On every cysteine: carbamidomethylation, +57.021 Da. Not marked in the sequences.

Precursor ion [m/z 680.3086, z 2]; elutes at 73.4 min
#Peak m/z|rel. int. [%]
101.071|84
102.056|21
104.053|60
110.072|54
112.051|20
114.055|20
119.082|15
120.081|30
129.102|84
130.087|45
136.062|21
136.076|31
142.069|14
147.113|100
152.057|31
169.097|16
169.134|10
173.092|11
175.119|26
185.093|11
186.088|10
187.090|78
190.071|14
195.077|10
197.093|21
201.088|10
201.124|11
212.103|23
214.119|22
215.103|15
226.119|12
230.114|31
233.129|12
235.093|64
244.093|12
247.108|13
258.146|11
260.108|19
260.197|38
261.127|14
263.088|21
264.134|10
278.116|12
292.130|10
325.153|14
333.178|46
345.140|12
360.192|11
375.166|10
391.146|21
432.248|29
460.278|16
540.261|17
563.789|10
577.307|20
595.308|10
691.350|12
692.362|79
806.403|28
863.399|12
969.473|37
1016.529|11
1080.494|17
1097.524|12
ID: MMQYNPYVGEK, probability 99%
Modifications: none; Theoretical neutral mass: 1358.5999 Da; Matched intensity: 52%; Bonds covered: 8 of 10; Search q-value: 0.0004; From protein: Large ribosomal subunit protein bL32m (mrpl-32, Q04907); Species: Caenorhabditis elegans; Observed mass: 1358.603 Da; Order not fixed by the main ion series: G9-E10
Ions assigned:
* 101.07 = imm(Q)
* 102.06 = imm(E)
* 104.05 = imm(M)
* 129.10 = y(1)-H2O+
* 130.09 = y(1)-NH3+
* 136.08 = imm(Y)
* 147.11 = y(1)+
* 235.09 = a(2)+
* 258.15 = y(2)-H2O+
* 263.09 = b(2)+
* 333.18 = y(3)+
* 360.19 = internal-PYV
* 375.17 = internal-YNP
* 391.15 = b(3)+
* 432.25 = y(4)+
* 540.26 = y(9)-H2O++
* 595.31 = y(5)+
* 692.36 = y(6)+
* 806.40 = y(7)+
* 969.47 = y(8)+
* 1080.49 = y(9)-NH3+
* 1097.52 = y(9)+

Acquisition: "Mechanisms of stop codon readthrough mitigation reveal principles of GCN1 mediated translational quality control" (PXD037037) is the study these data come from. Species listed for the study: Caenorhabditis elegans and Homo sapiens. The digesting enzyme was trypsin. Precursors were fragmented using HCD; instrument: Q Exactive HF.